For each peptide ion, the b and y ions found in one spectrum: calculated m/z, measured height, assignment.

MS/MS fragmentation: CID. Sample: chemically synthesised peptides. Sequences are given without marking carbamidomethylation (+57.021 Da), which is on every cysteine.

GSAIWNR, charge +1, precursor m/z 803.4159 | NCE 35
289.16/182 (y2),
329.18/454 (b4),
475.24/345 (y3),
515.26/999 (b5),
588.33/363 (y4),
629.30/309 (b6),
659.36/490 (y5),
746.39/54 (y6)

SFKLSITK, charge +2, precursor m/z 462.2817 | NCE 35
147.11/60 (y1),
235.11/120 (b2),
248.16/110 (y2),
345.23/420 (y6++),
361.24/50 (y3),
363.20/40 (b3),
389.23/10 (b7++),
418.77/220 (y7++),
448.28/360 (y4),
476.29/160 (b4),
561.36/849 (y5),
563.32/50 (b5),
676.40/110 (b6),
689.46/999 (y6),
777.45/150 (b7)

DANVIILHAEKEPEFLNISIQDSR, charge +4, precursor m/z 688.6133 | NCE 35
253.12/10 (y4++),
262.15/90 (y2),
301.11/50 (b3),
309.66/30 (y5++),
353.18/30 (y6++),
377.18/90 (y3),
400.18/110 (b4),
409.72/60 (y7++),
466.74/60 (y8++),
505.24/400 (y4),
513.27/30 (b5),
523.29/40 (y9++),
559.29/20 (y14+++),
569.63/20 (b15+++),
596.82/30 (y10++),
602.84/60 (b11++),
607.32/160 (b16+++),
618.32/330 (y5),
625.99/30 (y16+++),
626.35/50 (b6),
645.34/310 (b17+++),
661.34/90 (y11++),
667.36/130 (b12++),
671.67/170 (y17+++),
705.35/809 (y6),
709.87/20 (y12++),
712.04/200 (b19+++),
715.89/20 (b13++),
739.43/30 (b7),
747.06/60 (y19+++),
749.74/30 (b20+++),
774.39/40 (y13++),
780.41/40 (b14++),
784.76/340 (y20+++),
792.43/50 (b21+++),
817.78/120 (y21+++),
818.44/210 (y7),
830.77/80 (b22+++),
838.44/40 (y14++),
853.94/170 (b15++),
855.79/260 (y22+++),
859.78/70 (b23+++),
876.49/30 (b8),
879.47/20 (y23+++),
902.96/50 (y15++),
910.48/310 (b16++),
932.48/100 (y8),
938.48/20 (y16++),
947.53/30 (b9),
967.50/999 (b17++),
1024.05/160 (b18++),
1067.56/80 (b19++),
1076.57/20 (b10),
1124.10/10 (b20++)

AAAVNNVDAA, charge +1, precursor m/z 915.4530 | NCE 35
427.23/40 (b5),
489.23/30 (y5),
541.27/80 (b6),
603.27/120 (y6),
640.34/370 (b7),
702.34/90 (y7),
755.37/410 (b8),
773.38/100 (y8),
826.41/999 (b9),
844.42/40 (y9)